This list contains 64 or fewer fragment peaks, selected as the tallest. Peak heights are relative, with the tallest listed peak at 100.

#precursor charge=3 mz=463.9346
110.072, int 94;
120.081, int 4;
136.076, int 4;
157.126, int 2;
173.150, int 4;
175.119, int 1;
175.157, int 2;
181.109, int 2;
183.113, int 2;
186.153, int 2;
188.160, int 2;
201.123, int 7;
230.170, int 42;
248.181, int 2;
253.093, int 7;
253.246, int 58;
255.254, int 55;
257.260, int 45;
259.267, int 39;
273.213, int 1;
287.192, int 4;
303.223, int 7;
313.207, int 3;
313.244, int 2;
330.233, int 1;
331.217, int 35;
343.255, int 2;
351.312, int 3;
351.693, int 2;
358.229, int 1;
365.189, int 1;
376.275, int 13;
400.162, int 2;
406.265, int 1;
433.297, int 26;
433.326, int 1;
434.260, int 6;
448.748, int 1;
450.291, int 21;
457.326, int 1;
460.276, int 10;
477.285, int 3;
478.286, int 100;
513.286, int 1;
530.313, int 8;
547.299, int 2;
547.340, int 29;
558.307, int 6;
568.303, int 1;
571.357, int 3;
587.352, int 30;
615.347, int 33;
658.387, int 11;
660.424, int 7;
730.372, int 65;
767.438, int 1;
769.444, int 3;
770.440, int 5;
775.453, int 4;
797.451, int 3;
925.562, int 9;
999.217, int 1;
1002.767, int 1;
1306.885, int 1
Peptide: (tmt)-TFHDLNGK(tmt) (almost certain, 99%)
Mods: a TMT 6/10/11-plex tag on the N-terminus and a TMT 6/10/11-plex tag on K8
Theoretical neutral mass: 1388.7818 Da
Precursor error: +0.1 ppm
Explained intensity: 63%
Bonds covered: 7 of 7
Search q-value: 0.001
Species: Pisum sativum
Observed mass: 1388.782 Da
Stretches of unproven order: none
Peak annotations: {"110.072": "immonium H", "120.081": "immonium F", "230.170": "intact tag", "253.093": "internal HD", "303.223": "a1", "331.217": "b1", "376.275": "y1", "400.162": "internal FHD", "433.297": "y2", "450.291": "a2", "460.276": "b2-18", "478.286": "b2", "530.313": "y3-17", "547.340": "y3", "587.352": "a3", "615.347": "b3", "660.424": "y4", "730.372": "b4", "775.453": "y5"}

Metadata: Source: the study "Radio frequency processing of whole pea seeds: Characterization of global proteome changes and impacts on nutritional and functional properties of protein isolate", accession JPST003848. Sample organism: Lathyrus oleraceus subsp. oleraceus. Recorded for this sample: material: seed protein isolate. Proteins were digested with trypsin. These spectra were measured on Q Exactive.